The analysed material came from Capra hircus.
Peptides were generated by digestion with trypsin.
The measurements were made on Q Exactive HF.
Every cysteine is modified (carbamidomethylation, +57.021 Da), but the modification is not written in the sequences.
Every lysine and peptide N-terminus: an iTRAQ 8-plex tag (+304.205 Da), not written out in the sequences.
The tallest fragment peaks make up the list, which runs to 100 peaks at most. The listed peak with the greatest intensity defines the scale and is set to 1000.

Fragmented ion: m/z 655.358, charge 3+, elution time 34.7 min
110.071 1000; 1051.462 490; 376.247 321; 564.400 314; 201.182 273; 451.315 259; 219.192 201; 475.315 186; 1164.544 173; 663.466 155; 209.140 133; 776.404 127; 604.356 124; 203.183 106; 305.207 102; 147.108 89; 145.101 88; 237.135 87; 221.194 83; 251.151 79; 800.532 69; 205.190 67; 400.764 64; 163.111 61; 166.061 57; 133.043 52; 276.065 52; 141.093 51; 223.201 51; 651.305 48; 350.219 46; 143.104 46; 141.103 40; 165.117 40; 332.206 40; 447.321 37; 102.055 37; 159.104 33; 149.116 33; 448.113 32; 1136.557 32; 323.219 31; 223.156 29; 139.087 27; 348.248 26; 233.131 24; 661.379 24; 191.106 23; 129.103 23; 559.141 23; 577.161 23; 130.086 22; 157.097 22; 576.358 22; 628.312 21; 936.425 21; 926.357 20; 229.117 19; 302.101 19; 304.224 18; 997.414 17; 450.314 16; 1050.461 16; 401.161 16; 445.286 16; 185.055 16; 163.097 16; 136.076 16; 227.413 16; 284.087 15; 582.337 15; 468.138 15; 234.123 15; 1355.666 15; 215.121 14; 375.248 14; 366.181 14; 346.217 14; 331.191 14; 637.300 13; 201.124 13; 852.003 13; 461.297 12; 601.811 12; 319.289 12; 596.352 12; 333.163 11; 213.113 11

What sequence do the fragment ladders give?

The precursor's neutral mass is 1963.052 Da, given m/z 655.358 and charge 3+.

y series, C-terminal residue first, counted from water plus a proton (19.018):
y1 451.315: +432.297 = K(+304.21)
y2 564.400: +113.085 = L/I
y3 663.466: +99.066 = V
What is left from the last y ion to MH+: 1300.59 = an unassigned stretch

b series from the N-terminal end, starting value H+ (1.007):
b1 376.247: +375.240 = A with the terminal +304.21
b2 475.315: +99.068 = V
b3 604.356: +129.041 = E
b4 661.379: +57.023 = G
b5 776.404: +115.025 = D
b6 936.425: +160.021 = C(+57.02)
b7 1051.462: +115.037 = D
b8 1164.544: +113.082 = L/I

Joining the ladders at b 1164.544 and y 663.466: 137.06 = H

So the match is AVEGDCDIHVLK, and its mass works out to 1963.066 Da. These steps cannot tell L from I.

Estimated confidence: firm
Peak labels:
451.32	y1
564.40	y2
663.47	y3
400.76	y4++
376.25	b1
475.32	b2
604.36	b3
661.38	b4
776.40	b5
936.43	b6
1051.46	b7
1164.54	b8
651.31	b9++
348.25	a1
447.32	a2
576.36	a3
201.12	int. VE-CO
209.14	int. HV-CO
229.12	int. VE
237.14	int. HV
251.15	int. IH
276.07	int. DC
350.22	int. IHV
401.16	int. VEGD
448.11	int. GDCD
102.06	imm. E
110.07	imm. H
133.04	imm. C(cam)